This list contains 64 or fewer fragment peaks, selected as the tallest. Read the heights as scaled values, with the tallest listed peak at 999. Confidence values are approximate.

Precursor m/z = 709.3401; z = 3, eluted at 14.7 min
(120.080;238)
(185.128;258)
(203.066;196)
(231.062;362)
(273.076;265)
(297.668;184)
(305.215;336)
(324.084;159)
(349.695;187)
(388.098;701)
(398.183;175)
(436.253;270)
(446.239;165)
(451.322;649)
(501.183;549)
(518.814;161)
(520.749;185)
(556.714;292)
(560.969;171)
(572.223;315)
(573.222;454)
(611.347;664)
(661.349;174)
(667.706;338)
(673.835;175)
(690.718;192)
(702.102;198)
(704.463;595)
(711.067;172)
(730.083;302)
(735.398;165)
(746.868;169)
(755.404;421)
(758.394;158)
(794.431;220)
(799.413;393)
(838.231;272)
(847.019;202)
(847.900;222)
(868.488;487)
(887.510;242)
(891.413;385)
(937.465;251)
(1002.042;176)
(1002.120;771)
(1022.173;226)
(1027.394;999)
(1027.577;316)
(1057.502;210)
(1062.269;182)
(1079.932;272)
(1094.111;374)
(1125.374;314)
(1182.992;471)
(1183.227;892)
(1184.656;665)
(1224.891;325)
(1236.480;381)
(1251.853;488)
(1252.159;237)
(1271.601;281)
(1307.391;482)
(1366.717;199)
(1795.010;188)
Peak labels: b2 at 273.076 | y2-NH3^2 at 297.668 | intact tag at 305.215 | b3 at 388.098 | y1 at 451.322 | b4 at 501.183 | y7-NH3^2 at 520.749 | b5 at 572.223 | y2 at 611.347 | y4 at 799.413 | y7 at 1057.502 | y9 at 1271.601
Candidate: [Acetyl]-DDDIAALVVDNGSGMC[Carbamidomethyl]K[TMTpro] [99%]
Formula: C81[13C]7H145N21[15N]2O33S2 | Mass error: -0.3 ppm | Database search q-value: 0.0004 | Organism: Homo sapiens | Order taken from the database: D1-D2, A6-V8, V9-D10, N11-S13, G14-M15

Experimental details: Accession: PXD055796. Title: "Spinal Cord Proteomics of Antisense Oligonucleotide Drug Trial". The sample is from Homo sapiens. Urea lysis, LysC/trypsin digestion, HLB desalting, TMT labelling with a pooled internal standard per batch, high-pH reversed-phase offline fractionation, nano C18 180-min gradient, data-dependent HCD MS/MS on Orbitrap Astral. Experimental condition: run type: fraction series; material: spinal cord tissue; extract: high-pH reversed-phase peptide fraction; fraction: 54. Proteolysis was carried out with trypsin. Fragmentation: HCD; instrument: Orbitrap Astral.